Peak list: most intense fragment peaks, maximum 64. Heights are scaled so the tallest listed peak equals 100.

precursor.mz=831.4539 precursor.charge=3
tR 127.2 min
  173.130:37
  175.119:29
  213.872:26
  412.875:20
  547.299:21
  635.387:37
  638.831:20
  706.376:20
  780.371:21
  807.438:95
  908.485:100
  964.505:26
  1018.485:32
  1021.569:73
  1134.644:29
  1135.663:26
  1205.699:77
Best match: GVPAAHAVWGNNIAILTGDILFSR [0.90]
Modified residues: none
Share of listed intensity explained: 67%
Precursor neutral mass: 2491.340 Da
Assignments:
- y1 +R, 175.12
- y5, 635.39
- y7 +GD, 807.44
- y8 +T, 908.49
- y9 +L, 1021.57
- y10 +I, 1134.64
- y11 +A, 1205.70
- internal PAAHAV, 547.30

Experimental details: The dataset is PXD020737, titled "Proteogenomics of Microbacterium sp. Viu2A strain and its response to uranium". The sample was prepared from Microbacterium sp. Sample conditions: strain: Viu2A. The enzyme used for digestion was trypsin. The spectra were recorded on Q Exactive HF.